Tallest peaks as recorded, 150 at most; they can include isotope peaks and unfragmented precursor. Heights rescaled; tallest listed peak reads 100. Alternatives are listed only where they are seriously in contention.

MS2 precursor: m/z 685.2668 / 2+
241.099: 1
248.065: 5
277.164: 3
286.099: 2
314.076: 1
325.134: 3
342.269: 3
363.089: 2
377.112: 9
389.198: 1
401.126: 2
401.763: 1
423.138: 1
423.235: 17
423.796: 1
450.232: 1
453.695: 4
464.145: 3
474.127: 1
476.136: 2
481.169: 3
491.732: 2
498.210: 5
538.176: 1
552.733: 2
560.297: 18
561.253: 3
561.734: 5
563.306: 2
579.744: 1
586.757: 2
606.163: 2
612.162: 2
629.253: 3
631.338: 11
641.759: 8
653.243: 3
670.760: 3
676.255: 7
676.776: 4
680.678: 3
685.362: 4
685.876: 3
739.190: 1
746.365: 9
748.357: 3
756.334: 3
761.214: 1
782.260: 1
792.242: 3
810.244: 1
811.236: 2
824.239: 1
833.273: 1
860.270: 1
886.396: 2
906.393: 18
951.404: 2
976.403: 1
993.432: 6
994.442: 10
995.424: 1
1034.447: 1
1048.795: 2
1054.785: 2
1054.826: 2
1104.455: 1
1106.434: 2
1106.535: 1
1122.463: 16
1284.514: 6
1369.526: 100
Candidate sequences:
* SC(cam)ESC(cam)DAHFTR (0.99)
Mods: carbamidomethylation on C2 and carbamidomethylation on C5
Error: +0.3 ppm
Matched intensity: 68%
Bond coverage: 8 of 10
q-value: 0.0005
Species: Homo sapiens
Peptide ends: one end was not made by the enzyme
Order taken from the database: F9-R11
Peak assignments: precursor (1369.53), y4 (560.30), y7 (906.39), y3 (423.24), y9 (1122.46), y5 (631.34), b3 (377.11), y6 (746.37), y10^2+ (641.76), precursor-H2O^2+ (676.26), y8 (993.43), y9^2+ (561.73), y7^2+ (453.70), b7-H2O (792.24), b4 (464.15), b5-H2O (606.16), y9-H2O^2+ (552.73), b7 (810.24), b6 (739.19), y9-H2O (1104.46), y8-NH3 (976.40)

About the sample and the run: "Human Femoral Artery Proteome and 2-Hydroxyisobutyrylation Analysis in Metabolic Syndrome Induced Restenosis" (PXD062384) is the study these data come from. The sample comes from Homo sapiens. The digest was prepared with trypsin. Instrument of acquisition: timsTOF Pro. Fragments with a clear isotope pattern were recalculated as singly charged ions.